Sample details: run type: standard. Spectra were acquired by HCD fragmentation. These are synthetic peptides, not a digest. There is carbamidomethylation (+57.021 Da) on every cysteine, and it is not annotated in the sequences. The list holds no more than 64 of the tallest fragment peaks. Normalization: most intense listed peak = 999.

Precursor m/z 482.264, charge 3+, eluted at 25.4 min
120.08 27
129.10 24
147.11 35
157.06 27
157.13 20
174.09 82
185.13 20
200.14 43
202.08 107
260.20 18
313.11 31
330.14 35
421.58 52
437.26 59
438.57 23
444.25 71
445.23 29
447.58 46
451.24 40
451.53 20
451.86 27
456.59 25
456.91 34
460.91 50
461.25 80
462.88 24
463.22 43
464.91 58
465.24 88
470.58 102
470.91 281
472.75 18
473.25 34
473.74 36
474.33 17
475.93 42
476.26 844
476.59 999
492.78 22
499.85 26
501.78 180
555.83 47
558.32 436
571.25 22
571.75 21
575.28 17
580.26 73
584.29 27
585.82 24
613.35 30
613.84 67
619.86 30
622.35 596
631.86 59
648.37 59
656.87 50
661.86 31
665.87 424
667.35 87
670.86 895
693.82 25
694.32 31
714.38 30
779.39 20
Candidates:
#1 NSQLERENTLLK (0.99)
Mods: none | Formula: C60H105N19O22 | Theoretical neutral mass: 1443.7682 Da | Explained intensity: 60% | Cleavages seen: 8 of 11 | Residues the ladder does not order: R6-N8, T9-L10
Identified fragments: 129.10: y1-H2O, 147.11: y1, 174.09: a2, 202.08: b2, 260.20: y2, 313.11: b3-NH3, 330.14: b3, 437.26: y7++, 444.25: y11+++, 474.33: y4, 476.26: parent-H2O+++, 476.59: parent-NH3+++, 492.78: y8-H2O++, 501.78: y8++, 558.32: y9++, 584.29: b10-H2O++, 613.35: y10-H2O++, 613.84: y10-NH3++, 622.35: y10++, 656.87: y11-H2O++, 665.87: y11++